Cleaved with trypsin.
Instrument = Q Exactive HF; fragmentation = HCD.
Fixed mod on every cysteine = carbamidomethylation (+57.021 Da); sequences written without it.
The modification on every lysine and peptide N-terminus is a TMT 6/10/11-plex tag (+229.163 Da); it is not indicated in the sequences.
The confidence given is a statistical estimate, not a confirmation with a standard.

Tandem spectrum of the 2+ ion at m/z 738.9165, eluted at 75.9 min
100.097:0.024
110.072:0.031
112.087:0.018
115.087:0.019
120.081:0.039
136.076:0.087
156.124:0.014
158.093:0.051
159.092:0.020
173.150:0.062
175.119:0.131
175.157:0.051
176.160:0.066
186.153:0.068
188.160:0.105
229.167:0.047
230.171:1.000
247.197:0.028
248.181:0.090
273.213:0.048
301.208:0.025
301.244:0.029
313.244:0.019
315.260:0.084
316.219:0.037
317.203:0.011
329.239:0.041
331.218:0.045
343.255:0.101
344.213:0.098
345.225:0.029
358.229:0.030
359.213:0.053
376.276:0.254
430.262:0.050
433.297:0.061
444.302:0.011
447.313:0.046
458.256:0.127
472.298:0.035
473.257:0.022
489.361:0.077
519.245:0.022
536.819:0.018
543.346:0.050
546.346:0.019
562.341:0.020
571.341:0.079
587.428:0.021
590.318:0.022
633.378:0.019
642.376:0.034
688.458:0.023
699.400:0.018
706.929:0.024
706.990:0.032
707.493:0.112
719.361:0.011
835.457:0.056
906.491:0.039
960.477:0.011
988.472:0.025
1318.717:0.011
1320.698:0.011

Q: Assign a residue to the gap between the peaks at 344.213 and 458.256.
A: They sit 114.043 apart, and that matches asparagine (N) (residue mass 114.043).

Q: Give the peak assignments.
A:
376.28 → y1
489.36 → y2
835.46 → y5
906.49 → y6
344.21 → b1
458.26 → b2
571.34 → b3
642.38 → b4
699.40 → b5
988.47 → b7
316.22 → a1
430.26 → a2
543.35 → a3
960.48 → a7
230.17 → tag ion

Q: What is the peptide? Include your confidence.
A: {"NNLAGCELK": "99%"}

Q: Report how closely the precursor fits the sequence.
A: Calculated m/z 738.9159 implies an error of +0.8 ppm.

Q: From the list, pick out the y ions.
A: y1, y2, y5 and y6.

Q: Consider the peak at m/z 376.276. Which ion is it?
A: m/z 376.276 is due to y1, that is, the last residue (K), charge 1+.